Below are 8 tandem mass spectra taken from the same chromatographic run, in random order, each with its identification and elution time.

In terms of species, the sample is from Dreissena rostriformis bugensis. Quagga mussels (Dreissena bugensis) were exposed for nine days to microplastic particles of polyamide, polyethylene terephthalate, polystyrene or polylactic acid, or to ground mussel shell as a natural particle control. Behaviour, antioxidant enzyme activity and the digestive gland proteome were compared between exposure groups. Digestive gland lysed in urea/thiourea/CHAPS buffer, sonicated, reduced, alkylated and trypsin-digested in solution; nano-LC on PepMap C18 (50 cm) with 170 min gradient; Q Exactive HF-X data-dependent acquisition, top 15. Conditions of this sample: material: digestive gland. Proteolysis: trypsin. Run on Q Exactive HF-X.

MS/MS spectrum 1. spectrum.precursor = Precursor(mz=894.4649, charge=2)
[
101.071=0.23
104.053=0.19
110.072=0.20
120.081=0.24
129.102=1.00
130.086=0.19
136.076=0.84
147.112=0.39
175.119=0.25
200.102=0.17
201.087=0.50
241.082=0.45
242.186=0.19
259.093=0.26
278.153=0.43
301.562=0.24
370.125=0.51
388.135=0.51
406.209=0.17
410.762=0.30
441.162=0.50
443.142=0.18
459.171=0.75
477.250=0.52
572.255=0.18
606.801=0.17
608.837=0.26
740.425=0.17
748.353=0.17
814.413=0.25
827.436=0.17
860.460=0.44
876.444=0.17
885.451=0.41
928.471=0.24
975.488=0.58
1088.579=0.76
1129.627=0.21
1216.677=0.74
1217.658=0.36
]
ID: EEEAIKLDGLNVAQMK
Posterior probability: 99%
Close rivals: n/a
Labelled peaks:
101.071  imm(Q)
104.053  imm(M)
129.102  y1-H2O
130.086  y1-NH3
147.112  y1
200.102  int AQ
201.087  int EA
241.082  b2-H2O
242.186  int IK
259.093  b2
278.153  y2
370.125  b3-H2O
388.135  b3
406.209  y3
441.162  b4-H2O
459.171  b4
477.250  y4
572.255  b5
606.801  b11++
608.837  y11++
860.460  y8
885.451  precursor-H2O++
928.471  b8
975.488  y9
1088.579  y10
1216.677  y11
Retention time: 93.3 min

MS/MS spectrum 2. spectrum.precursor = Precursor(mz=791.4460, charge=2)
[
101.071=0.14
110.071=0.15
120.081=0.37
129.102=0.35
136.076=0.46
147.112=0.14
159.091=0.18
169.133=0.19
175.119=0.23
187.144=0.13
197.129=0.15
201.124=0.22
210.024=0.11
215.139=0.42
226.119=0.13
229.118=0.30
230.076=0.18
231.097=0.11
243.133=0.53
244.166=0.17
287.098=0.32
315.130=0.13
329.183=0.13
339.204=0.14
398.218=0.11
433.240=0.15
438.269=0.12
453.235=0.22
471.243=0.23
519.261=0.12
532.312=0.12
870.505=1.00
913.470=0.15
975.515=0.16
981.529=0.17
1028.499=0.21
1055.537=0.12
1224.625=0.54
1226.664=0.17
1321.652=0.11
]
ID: ELIDLQPQLVQASK
Posterior probability: 99%
Close rivals: n/a
Labelled peaks:
101.071  imm(Q)
129.102  y1-H2O
147.112  y1
215.139  a2
243.133  b2
339.204  int LQP
433.240  y4
438.269  int PQLV
453.235  b4-H2O
471.243  b4
532.312  y5
870.505  y8
981.529  y9-NH3
1226.664  y11
Retention time: 107.3 min

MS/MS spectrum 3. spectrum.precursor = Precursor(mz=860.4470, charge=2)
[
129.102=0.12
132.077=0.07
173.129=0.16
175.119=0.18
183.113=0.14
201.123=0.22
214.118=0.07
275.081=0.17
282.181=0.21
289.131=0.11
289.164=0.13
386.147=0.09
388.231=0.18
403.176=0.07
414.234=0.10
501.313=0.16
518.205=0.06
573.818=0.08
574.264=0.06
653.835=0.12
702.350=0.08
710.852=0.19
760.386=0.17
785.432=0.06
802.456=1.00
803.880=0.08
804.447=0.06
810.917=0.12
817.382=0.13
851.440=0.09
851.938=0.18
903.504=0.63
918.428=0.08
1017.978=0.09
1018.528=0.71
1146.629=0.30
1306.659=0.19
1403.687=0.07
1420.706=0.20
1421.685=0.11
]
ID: VTVNC(+57.02)KDTPGFIVNR
Posterior probability: 99%
Close rivals: n/a
Labelled peaks:
173.129  a2
175.119  y1
183.113  b2-H2O
201.123  b2
214.118  int VN
275.081  int NC(+57.02)
282.181  b3-H2O
289.131  int C(+57.02)K
289.164  y2
388.231  y3
403.176  int NC(+57.02)K
414.234  b4
501.313  y4
518.205  int NC(+57.02)KD
573.818  y10++
574.264  b5
653.835  y11++
702.350  b6
710.852  y12++
760.386  y13++
785.432  y7-NH3
802.456  y7
810.917  y14++
817.382  b7
851.440  precursor-H2O++
851.938  precursor-NH3++
903.504  y8
918.428  b8
1018.528  y9
1146.629  y10
1306.659  y11
1403.687  y12-NH3
1420.706  y12
Retention time: 69.4 min

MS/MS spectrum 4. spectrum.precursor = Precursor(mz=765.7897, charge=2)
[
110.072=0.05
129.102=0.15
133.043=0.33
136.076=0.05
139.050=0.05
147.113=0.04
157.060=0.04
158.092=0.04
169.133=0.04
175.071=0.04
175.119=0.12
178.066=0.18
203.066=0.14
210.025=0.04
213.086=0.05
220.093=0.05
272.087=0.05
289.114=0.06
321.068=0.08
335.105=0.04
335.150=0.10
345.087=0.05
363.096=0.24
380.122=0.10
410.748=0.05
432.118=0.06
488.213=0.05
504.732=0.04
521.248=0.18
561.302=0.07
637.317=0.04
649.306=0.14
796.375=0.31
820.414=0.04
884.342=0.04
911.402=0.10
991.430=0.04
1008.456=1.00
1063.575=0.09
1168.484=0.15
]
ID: SDC(+57.02)C(+57.02)PDFQSVC(+57.02)R
Posterior probability: 99%
Close rivals: n/a
Labelled peaks:
133.043  imm(C(cam))
158.092  y1-NH3
175.071  a2
175.119  y1
203.066  b2
213.086  int PD
321.068  int C(+57.02)C(+57.02)
335.105  a3
335.150  y2
345.087  b3-H2O
363.096  b3
488.213  int PDFQ
504.732  y8++
521.248  y4
649.306  y5
796.375  y6
911.402  y7
991.430  y8-NH3
1008.456  y8
1168.484  y9
Retention time: 65.0 min

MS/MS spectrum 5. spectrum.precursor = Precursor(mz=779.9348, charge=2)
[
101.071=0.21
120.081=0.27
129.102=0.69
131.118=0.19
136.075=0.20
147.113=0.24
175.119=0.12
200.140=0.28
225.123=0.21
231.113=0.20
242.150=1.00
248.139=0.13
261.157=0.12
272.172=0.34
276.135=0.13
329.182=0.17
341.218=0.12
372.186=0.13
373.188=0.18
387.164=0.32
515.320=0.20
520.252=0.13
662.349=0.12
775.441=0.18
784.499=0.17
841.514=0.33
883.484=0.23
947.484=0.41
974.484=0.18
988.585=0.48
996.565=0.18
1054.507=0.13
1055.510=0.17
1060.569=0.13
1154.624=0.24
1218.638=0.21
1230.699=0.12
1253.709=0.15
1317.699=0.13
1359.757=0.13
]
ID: IQVSAIGDIM(+15.99)GPTLK
Posterior probability: 90%
Close rivals: n/a
Labelled peaks:
101.071  imm(Q)
129.102  y1-H2O
147.113  y1
225.123  b2-NH3
242.150  b2
329.182  int SAIG
341.218  b3
515.320  y5
662.349  y6
775.441  y7
883.484  y9-CH4SO
947.484  y9
996.565  y10-CH4SO
1060.569  y10
1218.638  y12
1253.709  y13-CH4SO
1317.699  y13
Retention time: 100.7 min

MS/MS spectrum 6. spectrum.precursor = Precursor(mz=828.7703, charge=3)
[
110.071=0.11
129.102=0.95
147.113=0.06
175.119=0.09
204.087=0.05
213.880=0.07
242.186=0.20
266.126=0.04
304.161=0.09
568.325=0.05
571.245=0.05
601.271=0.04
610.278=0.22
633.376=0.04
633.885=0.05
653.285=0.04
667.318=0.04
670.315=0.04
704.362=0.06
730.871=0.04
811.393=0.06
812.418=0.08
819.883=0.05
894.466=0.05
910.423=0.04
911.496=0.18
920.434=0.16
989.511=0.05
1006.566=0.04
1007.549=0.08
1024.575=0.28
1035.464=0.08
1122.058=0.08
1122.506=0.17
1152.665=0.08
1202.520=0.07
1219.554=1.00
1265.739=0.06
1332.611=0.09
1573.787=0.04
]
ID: IKNENNVVIKIPSDSENSNTIR
Posterior probability: 99%
Close rivals: n/a
Labelled peaks:
175.119  y1
242.186  b2
568.325  b10-NH3++
601.271  y11-H2O++
610.278  y11++
633.376  b11++
704.362  y6
730.871  y13++
812.418  b7
894.466  b8-NH3
911.496  b8
920.434  y8
1006.566  b9-H2O
1007.549  b9-NH3
1024.575  b9
1035.464  y9
1122.058  y20++
1122.506  y10
1152.665  b10
1202.520  y11-NH3
1219.554  y11
1265.739  b11
1332.611  y12
1573.787  y14
Retention time: 66.8 min

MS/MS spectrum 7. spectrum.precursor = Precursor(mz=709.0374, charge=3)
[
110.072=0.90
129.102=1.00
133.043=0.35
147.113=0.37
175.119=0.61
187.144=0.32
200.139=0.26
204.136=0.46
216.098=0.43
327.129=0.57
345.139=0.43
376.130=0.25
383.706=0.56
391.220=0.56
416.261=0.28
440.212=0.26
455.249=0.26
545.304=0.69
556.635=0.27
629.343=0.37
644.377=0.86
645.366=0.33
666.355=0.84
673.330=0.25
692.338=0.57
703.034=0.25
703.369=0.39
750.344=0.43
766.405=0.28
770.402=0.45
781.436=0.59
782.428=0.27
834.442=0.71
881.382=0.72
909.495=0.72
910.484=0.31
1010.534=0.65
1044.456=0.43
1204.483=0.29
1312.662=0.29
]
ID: GGETIKNINSTTGAHVELQR
Posterior probability: 99%
Close rivals: n/a
Labelled peaks:
110.072  imm(H)
175.119  y1
216.098  a3
327.129  b4-H2O
345.139  b4
391.220  y6++
416.261  y3
440.212  b5-H2O
455.249  y8++
545.304  y4
644.377  y5
703.034  precursor-H2O+++
703.369  precursor-NH3+++
770.402  y14++
781.436  y6
834.442  y15++
909.495  y8
1010.534  y9
1312.662  y12
Retention time: 57.1 min

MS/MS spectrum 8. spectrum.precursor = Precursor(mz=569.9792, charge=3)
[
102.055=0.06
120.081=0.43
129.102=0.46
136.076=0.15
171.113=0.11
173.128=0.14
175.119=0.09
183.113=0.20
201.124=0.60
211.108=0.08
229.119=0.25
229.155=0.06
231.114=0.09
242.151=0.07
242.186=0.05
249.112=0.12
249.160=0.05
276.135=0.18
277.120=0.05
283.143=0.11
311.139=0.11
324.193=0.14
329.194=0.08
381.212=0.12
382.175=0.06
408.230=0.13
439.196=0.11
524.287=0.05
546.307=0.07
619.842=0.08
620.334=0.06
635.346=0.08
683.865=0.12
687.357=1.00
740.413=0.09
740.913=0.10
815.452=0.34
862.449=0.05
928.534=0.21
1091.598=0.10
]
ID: EVLGAFYIKPNFPGR
Posterior probability: 99%
Close rivals: n/a
Labelled peaks:
102.055  a1
120.081  imm(F)
136.076  imm(Y)
171.113  int LG
175.119  y1
201.124  a2
211.108  b2-H2O
229.119  b2
242.151  int LGA
242.186  int IK
276.135  int GAF
283.143  int FY-CO
311.139  int FY
324.193  b3-H2O
329.194  y3
381.212  b4-H2O
382.175  int AFY
408.230  y7++
439.196  int GAFY
546.307  y9++
619.842  y10++
683.865  y12++
687.357  y6
740.413  y13++
740.913  y13++ isotope
815.452  y7
928.534  y8
1091.598  y9
Retention time: 107.8 min